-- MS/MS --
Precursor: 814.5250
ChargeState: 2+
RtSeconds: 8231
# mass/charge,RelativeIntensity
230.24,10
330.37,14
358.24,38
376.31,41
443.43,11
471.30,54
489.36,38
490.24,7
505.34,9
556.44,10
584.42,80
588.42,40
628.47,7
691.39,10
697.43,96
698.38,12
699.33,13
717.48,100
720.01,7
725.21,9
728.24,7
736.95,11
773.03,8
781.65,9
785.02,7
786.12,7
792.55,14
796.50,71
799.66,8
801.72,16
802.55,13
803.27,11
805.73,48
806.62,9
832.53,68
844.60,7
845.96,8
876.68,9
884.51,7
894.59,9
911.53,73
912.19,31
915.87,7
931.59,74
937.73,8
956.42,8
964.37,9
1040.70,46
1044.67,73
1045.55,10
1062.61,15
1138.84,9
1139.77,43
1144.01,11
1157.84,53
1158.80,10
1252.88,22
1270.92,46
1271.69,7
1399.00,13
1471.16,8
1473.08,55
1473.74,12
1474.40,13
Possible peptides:
#1 [+229.1629]-QLLLVDEVLK[+229.1629] (99%)
Elemental formula: C70[13C]8H136N14[15N]2O20; Error: +1.8 ppm; Bonds covered: 9 of 9; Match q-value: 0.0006; Source protein: T-complex protein 1 subunit zeta 2 (PAPYR_10494, A0ABQ8U8P9); Species: Paratrimastix pyriformis; Peptide ends: one end was not made by the enzyme; Order not shown by the fragments: none
Fragment ions: a1 = 330.37 | b1 = 358.24 | y1 = 376.31 | a2 = 443.43 | b2 = 471.30 | y2 = 489.36 | y2+i = 490.24 | a3 = 556.44 | b3 = 584.42 | y3 = 588.42 | b4 = 697.43 | b4+i = 698.38 | y4 = 717.48 | b5 = 796.50 | precursor-H2O^2 = 805.73 | y5 = 832.53 | b6-NH3 = 894.59 | b6 = 911.53 | y6 = 931.59 | b7 = 1040.70 | y7 = 1044.67 | y7+i = 1045.55 | b8 = 1139.77 | y8 = 1157.84 | y8+i = 1158.80 | b9 or y9-H2O = 1252.88 | y9 = 1270.92

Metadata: Source species: Paratrimastix pyriformis. Recorded for this sample: material: cells; tmt channels: differential centrifugation subcellular fractions (LOPIT). Peptides were generated by digestion with trypsin. Instrument: Orbitrap Fusion (fragmentation by CID). Expect fragment mass errors of up to 0.5 m/z.